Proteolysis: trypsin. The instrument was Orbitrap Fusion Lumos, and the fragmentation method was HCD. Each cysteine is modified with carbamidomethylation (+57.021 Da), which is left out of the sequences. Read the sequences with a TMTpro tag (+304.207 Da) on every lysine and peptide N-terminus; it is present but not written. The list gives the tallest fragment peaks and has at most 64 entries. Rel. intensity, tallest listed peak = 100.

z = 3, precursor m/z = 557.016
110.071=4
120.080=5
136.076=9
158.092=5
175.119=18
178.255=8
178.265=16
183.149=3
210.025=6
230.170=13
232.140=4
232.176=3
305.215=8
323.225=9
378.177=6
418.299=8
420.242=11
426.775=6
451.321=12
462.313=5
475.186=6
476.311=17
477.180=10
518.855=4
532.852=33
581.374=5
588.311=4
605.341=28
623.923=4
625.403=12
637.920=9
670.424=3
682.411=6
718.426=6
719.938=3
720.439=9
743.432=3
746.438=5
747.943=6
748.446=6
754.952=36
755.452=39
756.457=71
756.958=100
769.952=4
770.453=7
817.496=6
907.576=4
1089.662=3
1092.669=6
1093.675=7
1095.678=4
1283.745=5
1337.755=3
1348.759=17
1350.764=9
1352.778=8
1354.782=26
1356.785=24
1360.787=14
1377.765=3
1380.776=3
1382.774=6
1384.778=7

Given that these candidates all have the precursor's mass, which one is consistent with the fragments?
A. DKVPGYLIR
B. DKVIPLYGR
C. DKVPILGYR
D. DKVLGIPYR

DKVIPLYGR, labeled B.

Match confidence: near certain
Ion assignments: imm(Y) = 136.076, y1-NH3 = 158.092, y1 = 175.119, y2 = 232.140, intact tag = 305.215, y3-NH3 = 378.177, b1 = 420.242, b2++ = 426.775, b3++ = 476.311, b4++ = 532.852, b5++ = 581.374, y5-NH3 = 588.311, y5 = 605.341, y8++ = 625.403, b6++ = 637.920, y6 = 718.426, y7 = 817.496